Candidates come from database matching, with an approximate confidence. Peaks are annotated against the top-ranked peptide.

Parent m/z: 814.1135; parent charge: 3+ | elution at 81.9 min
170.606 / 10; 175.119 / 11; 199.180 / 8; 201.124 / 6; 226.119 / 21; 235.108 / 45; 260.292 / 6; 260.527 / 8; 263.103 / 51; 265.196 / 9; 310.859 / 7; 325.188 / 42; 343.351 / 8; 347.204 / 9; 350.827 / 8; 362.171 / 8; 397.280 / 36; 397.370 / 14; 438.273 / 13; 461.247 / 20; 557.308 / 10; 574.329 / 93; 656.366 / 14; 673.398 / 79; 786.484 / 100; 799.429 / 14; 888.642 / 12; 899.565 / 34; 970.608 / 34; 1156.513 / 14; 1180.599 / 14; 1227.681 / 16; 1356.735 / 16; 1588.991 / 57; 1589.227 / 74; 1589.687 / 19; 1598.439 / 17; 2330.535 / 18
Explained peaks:
175.119 → y1 +R
347.204 → y3 +AT
461.247 → y4 +N
574.329 → y5 +I
673.398 → y6 +V
786.484 → y7 +L
899.565 → y8 +L
970.608 → y9 +A
263.103 → b2 +DF
362.171 → b3 +V
799.429 → b7
557.308 → y5-NH3
656.366 → y6-NH3
235.108 → a2
226.119 → int. PQ
325.188 → int. VPQ
397.280 → int. ALLV
438.273 → int. PQVI
Ranking:
1. DFVPQVIGGATQADAALLVINATR (very likely, 90%)
Chemical formula: C108H178N30O34; Calculated mass: 2439.3122 Da; Intensity explained: 65%; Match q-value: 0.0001; Order not shown by the fragments: D1-F2, P4-I7, G8-A15, A22-T23

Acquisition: organism=Schistosoma mansoni. Experimental condition: material: esophageal fragment; time: adult, 45 days after mouse infection. The peptides result from digestion with trypsin.